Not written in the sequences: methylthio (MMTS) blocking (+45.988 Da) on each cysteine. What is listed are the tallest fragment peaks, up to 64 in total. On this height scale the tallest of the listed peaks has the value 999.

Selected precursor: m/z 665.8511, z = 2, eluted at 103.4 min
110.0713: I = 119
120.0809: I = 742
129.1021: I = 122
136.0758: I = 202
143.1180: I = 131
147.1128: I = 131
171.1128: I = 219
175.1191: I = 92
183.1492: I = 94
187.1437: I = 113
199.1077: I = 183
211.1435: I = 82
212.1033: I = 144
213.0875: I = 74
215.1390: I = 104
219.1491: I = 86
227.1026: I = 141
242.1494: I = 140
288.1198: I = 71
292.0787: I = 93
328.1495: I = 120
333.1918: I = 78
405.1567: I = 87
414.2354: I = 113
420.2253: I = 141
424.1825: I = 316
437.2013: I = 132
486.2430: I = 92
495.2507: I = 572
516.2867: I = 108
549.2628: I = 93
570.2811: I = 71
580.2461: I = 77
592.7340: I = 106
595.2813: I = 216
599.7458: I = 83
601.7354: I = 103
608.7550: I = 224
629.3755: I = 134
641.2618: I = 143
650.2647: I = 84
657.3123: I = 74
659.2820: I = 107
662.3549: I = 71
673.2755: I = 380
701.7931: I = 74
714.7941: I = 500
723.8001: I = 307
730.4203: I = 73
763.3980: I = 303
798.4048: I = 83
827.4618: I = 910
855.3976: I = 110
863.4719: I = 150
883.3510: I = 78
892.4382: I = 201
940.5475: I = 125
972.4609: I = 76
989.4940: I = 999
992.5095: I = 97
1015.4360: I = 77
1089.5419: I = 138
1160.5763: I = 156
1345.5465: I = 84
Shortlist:
* VAACLPIDDVLR [almost certain, 99%]
Modifications: only the fixed ones; Theoretical neutral mass: 1329.6785 Da; Error: +6.9 ppm; Explained intensity: 18%; Bond coverage: 5 of 11; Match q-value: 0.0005
Interpreted peaks: y1 175.1191, y7 827.4618, y7(2+) 414.2354, y8 940.5475, y9 1089.5419, y10 1160.5763, b2 171.1128, b3 242.1494, a2 143.1180

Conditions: Sample origin: Rattus norvegicus. Sample conditions: strain: BXH6 recombinant inbred; material: liver; genotype: Tuft1 nonsense mutant. Digestion: trypsin. Fragment spectra were generated by HCD and measured on Orbitrap Exploris 480.